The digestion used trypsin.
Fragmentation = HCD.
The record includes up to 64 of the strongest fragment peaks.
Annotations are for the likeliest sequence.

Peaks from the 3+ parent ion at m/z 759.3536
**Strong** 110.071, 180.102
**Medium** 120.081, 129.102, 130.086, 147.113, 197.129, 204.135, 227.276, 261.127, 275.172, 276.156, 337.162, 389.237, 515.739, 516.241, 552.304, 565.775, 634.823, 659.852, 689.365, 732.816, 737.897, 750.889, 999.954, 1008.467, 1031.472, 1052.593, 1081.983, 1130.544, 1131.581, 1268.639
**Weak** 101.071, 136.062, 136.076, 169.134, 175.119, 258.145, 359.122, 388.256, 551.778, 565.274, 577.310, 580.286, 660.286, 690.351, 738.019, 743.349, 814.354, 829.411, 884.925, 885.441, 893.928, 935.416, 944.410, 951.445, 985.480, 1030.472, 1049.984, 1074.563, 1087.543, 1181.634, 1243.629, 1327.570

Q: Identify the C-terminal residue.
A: K, lysine.

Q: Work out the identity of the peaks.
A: 147.113 = y1 +K; 276.156 = y2 +E; 389.237 = y3 +L; 552.304 = y4 +Y; 689.365 = y5 +H; 1074.563 = y9; 1131.581 = y10 +G; 1268.639 = y11 +H; 634.823 = y11²⁺; 829.411 = y14²⁺ +NFQ; 893.928 = y15²⁺ +E; 951.445 = y16²⁺ +D; 1008.467 = y17²⁺ +N; 1081.983 = y18²⁺ +M[Oxidation]; 261.127 = b2 +IM[Oxidation]; 944.410 = b16²⁺; 129.102 = y1-H2O; 130.086 = y1-NH3; 258.145 = y2-H2O; 884.925 = y15-H2O²⁺; 999.954 = y17-NH3²⁺; 1049.984 = y18-CH4SO²⁺; 197.129 = b2-CH4SO; 738.019 = prec-CH4SO³⁺; 359.122 = int(NDE); 101.071 = Imm-Q; 110.071 = Imm-H; 120.081 = Imm-F; 136.076 = Imm-Y

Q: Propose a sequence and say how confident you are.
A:
#1 IM[Oxidation]NDENFQHGGTNIHYLEK - near certain, 99%